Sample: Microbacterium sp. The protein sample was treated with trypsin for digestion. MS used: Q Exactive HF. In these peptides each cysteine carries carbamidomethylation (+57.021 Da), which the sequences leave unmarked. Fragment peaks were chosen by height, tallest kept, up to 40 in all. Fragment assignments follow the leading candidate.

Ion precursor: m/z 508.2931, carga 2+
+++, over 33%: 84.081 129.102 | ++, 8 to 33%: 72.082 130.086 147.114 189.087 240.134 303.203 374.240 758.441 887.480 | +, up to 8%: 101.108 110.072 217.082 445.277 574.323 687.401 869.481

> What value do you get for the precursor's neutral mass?
1014.572 Da. Working: subtract the proton mass 1.00728 from the m/z, then multiply by 2.

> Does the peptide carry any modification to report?
No, there is none to report.

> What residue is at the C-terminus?
K, that is, lysine.

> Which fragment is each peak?
- 72.082: Imm-V
- 84.081: Imm-K-NH3
- 101.108: a1+
- 129.102: y1-H2O+
- 130.086: y1-NH3+
- 147.114: y1+
- 240.134: b2-H2O+
- 303.203: y3+
- 374.240: y4+
- 445.277: y5+
- 574.323: y6+
- 687.401: y7+
- 758.441: y8+
- 869.481: b9+
- 887.480: y9+

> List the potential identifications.
KEALEAAGVK
How sure: very high